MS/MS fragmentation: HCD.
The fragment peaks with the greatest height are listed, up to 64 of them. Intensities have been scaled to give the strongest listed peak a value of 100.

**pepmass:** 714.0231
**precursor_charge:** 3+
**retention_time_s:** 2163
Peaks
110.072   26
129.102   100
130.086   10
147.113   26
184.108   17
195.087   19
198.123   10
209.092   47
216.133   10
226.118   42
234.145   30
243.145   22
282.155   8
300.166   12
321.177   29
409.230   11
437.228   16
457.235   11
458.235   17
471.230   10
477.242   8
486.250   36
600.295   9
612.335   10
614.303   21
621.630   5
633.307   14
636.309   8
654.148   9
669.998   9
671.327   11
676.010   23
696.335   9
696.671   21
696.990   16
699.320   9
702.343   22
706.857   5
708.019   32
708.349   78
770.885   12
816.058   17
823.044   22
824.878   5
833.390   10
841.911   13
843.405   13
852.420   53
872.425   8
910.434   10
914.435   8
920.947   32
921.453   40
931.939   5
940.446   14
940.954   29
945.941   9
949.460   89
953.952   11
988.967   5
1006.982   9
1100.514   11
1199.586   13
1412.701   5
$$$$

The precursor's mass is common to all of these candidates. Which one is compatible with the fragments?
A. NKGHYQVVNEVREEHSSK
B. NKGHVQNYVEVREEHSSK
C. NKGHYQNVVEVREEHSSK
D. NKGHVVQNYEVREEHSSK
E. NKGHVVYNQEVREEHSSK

C
Per candidate, the matched b and y ions number 20 for A, 19 for B, 22 for C, 16 for D and 16 for E.

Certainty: very strong, 99%
Peak assignments: H immonium (110.072), y1-H2O (129.102), y1-NH3 (130.086), y1 (147.113), GH internal (195.087), y2-H2O (216.133), b2-NH3 (226.118), y2 (234.145), b2 (243.145), b3-H2O (282.155), b3 (300.166), y3 (321.177), a4 (409.230), b4 (437.228), y4 (458.235), b8 2+ (471.230), y8-H2O 2+ (477.242), y8 2+ (486.250), b5 (600.295), y15 3+ (614.303), y16 3+ (633.307), y17 3+ (676.010), y12 2+ (706.857), prec-H2O 3+ (708.019), prec-NH3 3+ (708.349), y13 2+ (770.885), b14-NH3 2+ (833.390), b14 2+ (841.911), y14-H2O 2+ (843.405), y14 2+ (852.420), y7 (872.425), b15 2+ (910.434), y15 2+ (920.947), y15 2+ 13C (921.453), y16-H2O 2+ (940.446), y16-NH3 2+ (940.954), y16 2+ (949.460), b16 2+ (953.952), b17-NH3 2+ (988.967), y9 (1100.514), y10 (1199.586), y12 (1412.701)